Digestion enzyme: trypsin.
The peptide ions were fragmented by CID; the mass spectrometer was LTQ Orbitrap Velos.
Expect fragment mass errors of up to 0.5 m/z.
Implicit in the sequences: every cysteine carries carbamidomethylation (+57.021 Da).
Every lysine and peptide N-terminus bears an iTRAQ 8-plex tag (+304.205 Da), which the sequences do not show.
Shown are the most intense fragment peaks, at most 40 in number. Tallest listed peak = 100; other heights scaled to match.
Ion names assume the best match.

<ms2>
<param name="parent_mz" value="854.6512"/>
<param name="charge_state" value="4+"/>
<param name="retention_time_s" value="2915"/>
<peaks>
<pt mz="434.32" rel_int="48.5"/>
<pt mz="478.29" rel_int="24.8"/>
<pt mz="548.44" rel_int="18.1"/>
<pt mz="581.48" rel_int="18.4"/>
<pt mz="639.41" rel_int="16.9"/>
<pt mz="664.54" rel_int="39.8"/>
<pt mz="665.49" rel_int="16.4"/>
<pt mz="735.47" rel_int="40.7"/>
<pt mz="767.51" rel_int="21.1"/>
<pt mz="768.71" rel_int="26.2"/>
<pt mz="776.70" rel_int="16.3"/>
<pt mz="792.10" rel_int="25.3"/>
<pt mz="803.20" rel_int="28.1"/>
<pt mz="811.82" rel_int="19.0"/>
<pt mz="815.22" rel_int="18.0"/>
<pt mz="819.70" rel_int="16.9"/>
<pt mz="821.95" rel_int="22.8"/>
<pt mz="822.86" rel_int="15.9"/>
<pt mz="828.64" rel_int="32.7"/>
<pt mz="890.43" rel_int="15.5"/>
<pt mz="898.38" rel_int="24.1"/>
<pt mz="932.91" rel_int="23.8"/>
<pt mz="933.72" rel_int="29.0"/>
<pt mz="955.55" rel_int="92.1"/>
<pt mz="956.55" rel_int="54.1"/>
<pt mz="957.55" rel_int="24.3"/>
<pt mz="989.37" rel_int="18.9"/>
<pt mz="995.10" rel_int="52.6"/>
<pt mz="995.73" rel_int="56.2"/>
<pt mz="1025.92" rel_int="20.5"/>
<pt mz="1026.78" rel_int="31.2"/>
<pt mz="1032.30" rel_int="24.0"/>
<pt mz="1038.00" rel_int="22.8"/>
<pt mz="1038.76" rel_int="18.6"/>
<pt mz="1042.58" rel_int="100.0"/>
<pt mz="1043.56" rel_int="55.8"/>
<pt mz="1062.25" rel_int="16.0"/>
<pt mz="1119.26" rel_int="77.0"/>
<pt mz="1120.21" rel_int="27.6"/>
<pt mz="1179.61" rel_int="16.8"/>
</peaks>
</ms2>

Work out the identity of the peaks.
664.54 y6
735.47 y7 +A
898.38 y8 +Y
955.55 y9 +G
1042.58 y10 +S
1179.61 y11 +H
776.70 y15²⁺
995.10 y27³⁺
434.32 b1 +E
639.41 b8²⁺
768.71 b10²⁺ +EE
1119.26 b17²⁺
1032.30 b26³⁺
767.51 y15-H2O²⁺
478.29 y4 or y9²⁺
665.49 y6 13C
956.55 y9 13C
1043.56 y10 13C

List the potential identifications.
#1 EPERPVQHEESIEGEADHSGYAGEVGFR (confidence 0.90)

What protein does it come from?
Ubiquitin recognition factor in ER-associated degradation protein 1 (Ufd1, Q9ES53, Rattus norvegicus), residues 199 to 226.

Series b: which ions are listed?
b1, b8, b10, b17 and b26.

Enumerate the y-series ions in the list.
y6, y7, y8, y9, y10, y11, y15 and y27.

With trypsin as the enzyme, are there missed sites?
No.